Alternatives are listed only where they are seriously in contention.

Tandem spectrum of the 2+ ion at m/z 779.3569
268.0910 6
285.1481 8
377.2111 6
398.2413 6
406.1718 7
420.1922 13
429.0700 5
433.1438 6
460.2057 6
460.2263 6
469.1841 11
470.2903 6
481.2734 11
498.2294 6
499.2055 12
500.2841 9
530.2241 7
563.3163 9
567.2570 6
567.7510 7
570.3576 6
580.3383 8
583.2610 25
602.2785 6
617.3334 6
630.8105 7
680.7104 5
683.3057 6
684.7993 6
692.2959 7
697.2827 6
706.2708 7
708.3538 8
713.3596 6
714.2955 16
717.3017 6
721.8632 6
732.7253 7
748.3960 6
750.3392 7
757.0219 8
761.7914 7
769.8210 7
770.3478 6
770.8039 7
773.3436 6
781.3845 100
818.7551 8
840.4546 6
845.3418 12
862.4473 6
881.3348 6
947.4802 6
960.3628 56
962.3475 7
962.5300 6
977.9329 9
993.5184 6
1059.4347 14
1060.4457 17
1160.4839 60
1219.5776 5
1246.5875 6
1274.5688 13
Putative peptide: VGQITVDMMYGGMR (confidence 0.90)
Modified residues: none
Monoisotopic mass: 1556.7149 Da
Precursor error: -10.1 ppm
Cleavages seen: 7 of 13
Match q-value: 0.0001
Peptide ends: one end was not made by the enzyme
Fragment annotation:
b4 398.2413
y4 420.1922
b5-H2O 481.2734
y9^2 530.2241
b6-H2O 580.3383
y5 583.2610
y6-NH3 697.2827
y6 714.2955
parent-H2O^2 770.3478
y7 845.3418
y8 960.3628
y9 1059.4347
y9 13C 1060.4457
y10 1160.4839

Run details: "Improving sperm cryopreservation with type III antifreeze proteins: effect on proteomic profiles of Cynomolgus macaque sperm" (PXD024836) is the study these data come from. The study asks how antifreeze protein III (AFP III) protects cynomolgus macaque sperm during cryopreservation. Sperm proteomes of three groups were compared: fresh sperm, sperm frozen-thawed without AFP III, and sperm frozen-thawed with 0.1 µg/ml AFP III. Conditions of this sample: organism: Macaca fascicularis; material: sperm. The digesting enzyme was trypsin. Measurements were performed with timsTOF Pro as the instrument.